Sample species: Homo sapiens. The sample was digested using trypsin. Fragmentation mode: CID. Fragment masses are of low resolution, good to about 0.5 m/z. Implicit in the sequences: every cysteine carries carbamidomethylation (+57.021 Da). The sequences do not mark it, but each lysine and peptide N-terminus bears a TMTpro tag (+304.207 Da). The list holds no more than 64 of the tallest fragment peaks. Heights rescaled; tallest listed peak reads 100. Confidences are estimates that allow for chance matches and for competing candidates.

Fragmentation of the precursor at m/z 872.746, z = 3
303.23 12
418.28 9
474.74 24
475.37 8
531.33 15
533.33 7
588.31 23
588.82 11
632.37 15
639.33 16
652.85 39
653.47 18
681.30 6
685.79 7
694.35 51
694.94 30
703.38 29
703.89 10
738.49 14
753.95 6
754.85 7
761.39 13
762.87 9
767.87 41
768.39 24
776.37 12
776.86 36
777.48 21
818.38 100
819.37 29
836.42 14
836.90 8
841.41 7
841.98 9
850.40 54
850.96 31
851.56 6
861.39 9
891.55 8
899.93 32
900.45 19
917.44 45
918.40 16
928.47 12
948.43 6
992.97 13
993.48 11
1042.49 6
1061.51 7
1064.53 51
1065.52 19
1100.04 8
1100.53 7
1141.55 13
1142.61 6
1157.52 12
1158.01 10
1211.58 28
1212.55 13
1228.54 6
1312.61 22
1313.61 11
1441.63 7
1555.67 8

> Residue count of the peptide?
The peptide is 21 residues long.

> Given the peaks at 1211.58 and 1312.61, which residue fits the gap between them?
The spacing of 101.03 matches threonine (T), whose residue mass is 101.05.

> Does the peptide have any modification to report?
No, nothing to report.

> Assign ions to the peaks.
303.23 y3+ +GAR | 418.28 y4+ +D | 533.33 y5+ +D | 632.37 y6+ +V | 761.39 y7+ +E | 818.38 y8+ +G | 917.44 y9+ +V | 1064.53 y10+ +F | 1211.58 y11+ +F | 1312.61 y12+ +T | 1441.63 y13+ +E | 1555.67 y14+ +N | 639.33 b3+ +NGY | 776.37 b4+ +H | 948.43 b6+ +GD | 474.74 b6++ | 1061.51 b7+ +L | 531.33 b7++ | 588.31 b8++ +N | 652.85 b9++ +E | 703.38 b10++ +T | 776.86 b11++ +F | 850.40 b12++ +F | 899.93 b13++ +V | 928.47 b14++ +G | 992.97 b15++ +E | 1042.49 b16++ +V | 1158.01 b18++ +DD | 694.35 b10-H2O++ | 767.87 b11-H2O++ | 841.41 b12-H2O++ | 819.37 y8+ M+1 | 918.40 y9+ M+1 | 1065.52 y10+ M+1 | 1212.55 y11+ M+1 | 1313.61 y12+ M+1

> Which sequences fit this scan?
- NGYHGDLNETFFVGEVDDGAR | firm

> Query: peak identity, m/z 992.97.
The peak at m/z 992.97 is the ion b15++, which here means the first 15 residues (NGYHGDLNETFFVGE), charge 2+.

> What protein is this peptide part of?
Methionine aminopeptidase 1 (METAP1, P53582), residues 226 to 246.

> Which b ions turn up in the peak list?
b3, b4, b6, b7, b8, b9, b10, b11, b12, b13, b14, b15, b16 and b18.